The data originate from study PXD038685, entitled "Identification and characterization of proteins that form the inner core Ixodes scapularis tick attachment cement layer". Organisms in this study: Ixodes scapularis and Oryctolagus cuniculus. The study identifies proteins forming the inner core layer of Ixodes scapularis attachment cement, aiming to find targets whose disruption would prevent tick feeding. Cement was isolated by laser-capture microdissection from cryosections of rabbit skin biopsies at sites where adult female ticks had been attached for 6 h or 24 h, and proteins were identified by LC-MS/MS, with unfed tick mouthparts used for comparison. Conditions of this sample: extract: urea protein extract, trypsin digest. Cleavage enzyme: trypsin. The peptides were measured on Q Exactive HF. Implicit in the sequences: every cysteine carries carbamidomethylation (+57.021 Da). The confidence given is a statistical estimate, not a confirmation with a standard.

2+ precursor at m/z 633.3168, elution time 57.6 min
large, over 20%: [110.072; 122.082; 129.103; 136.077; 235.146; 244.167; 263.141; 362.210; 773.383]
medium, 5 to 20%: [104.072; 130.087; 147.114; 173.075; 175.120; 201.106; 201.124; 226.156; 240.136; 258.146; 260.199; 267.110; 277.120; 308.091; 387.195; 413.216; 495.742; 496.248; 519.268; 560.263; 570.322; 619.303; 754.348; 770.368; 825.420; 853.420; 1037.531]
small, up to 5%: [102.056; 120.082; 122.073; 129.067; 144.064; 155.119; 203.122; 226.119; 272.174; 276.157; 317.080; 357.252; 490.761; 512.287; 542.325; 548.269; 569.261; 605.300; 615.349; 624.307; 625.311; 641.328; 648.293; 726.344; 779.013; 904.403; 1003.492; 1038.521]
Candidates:
1. VYVMPQAGDASK (0.90)
Modified residues: none
Formula: C55H88N14O18S
Precursor mass error: +5.4 ppm
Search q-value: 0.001
Source protein: Uncharacterized protein (IscW_ISCW022060, B7QB85)
Location: 515-526
Protein's organism: Ixodes scapularis
Residues whose order the peaks leave open: V1-Y2, P5-Q6, A7-S11
Annotated peaks: y1+ = 147.114, y6+ = 548.269, y8+ = 773.383, y8++ = 387.195, y10+ = 1003.492, b2+ = 263.141, b3+ = 362.210, y1-H2O+ = 129.103, y1-NH3+ = 130.087, a2+ = 235.146, parent-H2O++ = 624.307, imm. Y = 136.077